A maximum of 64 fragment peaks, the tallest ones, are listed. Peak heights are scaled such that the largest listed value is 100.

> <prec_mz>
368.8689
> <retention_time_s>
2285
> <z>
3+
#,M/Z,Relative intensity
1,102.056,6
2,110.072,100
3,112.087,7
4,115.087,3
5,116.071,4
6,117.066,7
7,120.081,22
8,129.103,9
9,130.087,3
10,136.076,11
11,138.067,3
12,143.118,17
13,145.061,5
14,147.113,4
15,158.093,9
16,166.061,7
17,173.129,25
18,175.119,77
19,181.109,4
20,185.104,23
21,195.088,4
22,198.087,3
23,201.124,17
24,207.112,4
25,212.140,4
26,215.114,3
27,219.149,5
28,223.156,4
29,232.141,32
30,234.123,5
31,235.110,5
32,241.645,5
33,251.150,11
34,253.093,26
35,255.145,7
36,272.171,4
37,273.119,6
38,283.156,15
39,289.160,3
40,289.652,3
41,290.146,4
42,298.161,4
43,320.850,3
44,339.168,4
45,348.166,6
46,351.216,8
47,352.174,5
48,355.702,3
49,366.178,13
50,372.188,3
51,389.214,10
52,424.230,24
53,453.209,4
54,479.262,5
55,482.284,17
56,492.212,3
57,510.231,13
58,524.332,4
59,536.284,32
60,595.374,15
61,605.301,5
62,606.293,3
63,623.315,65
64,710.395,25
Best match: [+57.0215]-SLHDILHGR (highly likely)
Modified residues: carbamidomethylation on the N-terminus | Formula: C47H77N17O14 | Theoretical neutral mass: 1103.5836 Da | Error: +1.2 ppm | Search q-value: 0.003
Annotation: immonium H 110.072; y1 175.119; b5 623.315; y2 232.141; internal-HD 253.093; y6 710.395; y7++ 424.230; y3++ 185.104; y4 482.284; y5 595.374; y7+++ 283.156; b4 510.231; internal-LHD 366.178; internal-LH 251.150; y1-NH3 158.093; a1 117.066; immonium R-NH3 112.087; y3-NH3 352.174; y4++ 241.645; internal-LHDI 479.262; b5-H2O 605.301; b1 145.061; internal-LH-CO 223.156; internal-HG 195.088; y2-NH3 215.114; y6++ 355.702; y8+++ 320.850

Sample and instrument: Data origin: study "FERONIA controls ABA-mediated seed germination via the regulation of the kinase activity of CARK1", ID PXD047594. Source organism: Arabidopsis thaliana. Experimental condition: material: immunoprecipitated protein; extract: immunoprecipitation, tryptic digest. Protein digestion was performed with trypsin. The instrument was Q Exactive HF, and the fragmentation method was HCD.